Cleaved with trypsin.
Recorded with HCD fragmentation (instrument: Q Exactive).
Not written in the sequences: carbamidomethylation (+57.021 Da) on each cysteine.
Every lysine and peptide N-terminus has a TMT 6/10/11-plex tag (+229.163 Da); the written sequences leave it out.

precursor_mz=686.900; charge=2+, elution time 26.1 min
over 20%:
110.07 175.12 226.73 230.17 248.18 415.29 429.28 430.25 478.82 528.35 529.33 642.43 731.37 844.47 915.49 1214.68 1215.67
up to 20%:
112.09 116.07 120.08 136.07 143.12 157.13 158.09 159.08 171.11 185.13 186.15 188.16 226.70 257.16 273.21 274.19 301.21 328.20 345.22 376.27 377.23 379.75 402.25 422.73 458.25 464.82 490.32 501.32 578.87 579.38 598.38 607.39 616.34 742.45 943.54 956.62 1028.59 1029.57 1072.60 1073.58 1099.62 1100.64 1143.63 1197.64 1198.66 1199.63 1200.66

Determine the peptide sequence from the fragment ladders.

Neutral precursor mass: 1371.785 Da, from m/z 686.900 at charge 2+.

y ions: C-terminus first, starting mass water plus a proton (19.018):
y1 175.12: +156.10 = R
y2 274.19: +99.07 = V
y3 345.22: +71.03 = A
y? 642.43: +297.21 = unidentified residues
y? 943.54: +301.11 = a gap that may be D + W (this step gives no order)
y? 1072.60: +129.06 = E
Interval from the last y ion to the full peptide (MH+): 300.19 = A with the terminal +229.16

b series read N-terminus first; origin at a proton (1.007):
b1 301.21: +300.20 = A with the terminal +229.16
b2 430.25: +129.04 = E
b3 529.33: +99.08 = V
b4 616.34: +87.01 = S
b5 731.37: +115.03 = D
b6 844.47: +113.10 = L/I
b7 915.49: +71.02 = A
b8 1028.59: +113.10 = L/I
b9 1099.62: +71.03 = A
Gap between the last b ion and the whole peptide (MH+, less water): 255.16 = a gap that may be R + V (this step gives no order)

Matched to AEVSDIAIAVR, 1371.792 Da calc. The steps do not tell L from I, so the letters chosen there are not shown by the ladders.

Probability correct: 0.99
Peak labels: 112.09 R-NH3 immonium, 143.12 int(AV-CO), 157.13 int(IA-CO), 158.09 y1-NH3, 171.11 int(AV), 175.12 y1, 185.13 int(IA), 230.17 tag ion, 257.16 y2-NH3, 273.21 a1, 274.19 y2, 301.21 b1, 328.20 y3-NH3, 345.22 y3, 402.25 a2, 430.25 b2, 501.32 a3, 529.33 b3, 616.34 b4, 642.43 y6, 731.37 b5, 844.47 b6, 915.49 b7, 943.54 y9, 1028.59 b8, 1029.57 b8 iso1, 1072.60 y10, 1099.62 b9, 1100.64 b9 iso1, 1198.66 b10